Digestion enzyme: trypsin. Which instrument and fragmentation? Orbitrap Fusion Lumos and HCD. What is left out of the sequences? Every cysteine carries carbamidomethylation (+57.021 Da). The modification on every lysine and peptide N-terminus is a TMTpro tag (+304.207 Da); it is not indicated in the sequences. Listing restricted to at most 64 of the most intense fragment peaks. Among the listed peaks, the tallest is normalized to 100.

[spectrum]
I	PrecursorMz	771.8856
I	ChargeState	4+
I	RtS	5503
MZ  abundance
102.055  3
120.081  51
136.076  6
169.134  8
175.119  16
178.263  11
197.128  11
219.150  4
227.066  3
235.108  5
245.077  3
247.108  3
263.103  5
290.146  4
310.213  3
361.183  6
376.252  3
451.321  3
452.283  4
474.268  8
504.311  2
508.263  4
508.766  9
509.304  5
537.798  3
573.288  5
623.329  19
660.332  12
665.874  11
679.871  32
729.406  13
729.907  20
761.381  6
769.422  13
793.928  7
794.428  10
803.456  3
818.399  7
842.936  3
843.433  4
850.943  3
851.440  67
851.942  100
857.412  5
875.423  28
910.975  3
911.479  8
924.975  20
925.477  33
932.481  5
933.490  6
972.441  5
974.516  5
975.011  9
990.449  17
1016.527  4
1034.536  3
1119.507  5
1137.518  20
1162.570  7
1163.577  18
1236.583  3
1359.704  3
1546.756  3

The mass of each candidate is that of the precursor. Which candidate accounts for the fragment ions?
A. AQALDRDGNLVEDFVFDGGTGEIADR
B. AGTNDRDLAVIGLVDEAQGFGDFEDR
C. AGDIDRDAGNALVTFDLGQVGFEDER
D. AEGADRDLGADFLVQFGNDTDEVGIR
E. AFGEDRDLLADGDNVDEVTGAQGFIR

Answer: A (AQALDRDGNLVEDFVFDGGTGEIADR). b and y ions matched in the spectrum: 23 for A, 4 for B, 3 for C, 2 for D and 2 for E.

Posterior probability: 99%
Matched peaks: immonium E = 102.055; immonium F = 120.081; y1 = 175.119; int(ED-H2O) = 227.066; int(DF-CO) = 235.108; int(ED) = 245.077; int(DF) = 263.103; y2 = 290.146; y3 = 361.183; b1 = 376.252; y4 = 474.268; b2 = 504.311; b7²⁺ = 537.798; b9²⁺ = 623.329; y6 = 660.332; b10²⁺ = 679.871; b11²⁺ = 729.406; b11²⁺+i = 729.907; y7 = 761.381; b12²⁺ = 793.928; b12²⁺+i = 794.428; b5 = 803.456; y8 = 818.399; b13²⁺ = 851.440; b13²⁺+i = 851.942; y9-H2O = 857.412; y9 = 875.423; b14²⁺ = 924.975; b14²⁺+i = 925.477; y10-H2O = 972.441; b15²⁺ = 974.516; b15²⁺+i = 975.011; y10 = 990.449; y11-H2O = 1119.507; y11 = 1137.518; b19²⁺ = 1162.570; y12 = 1236.583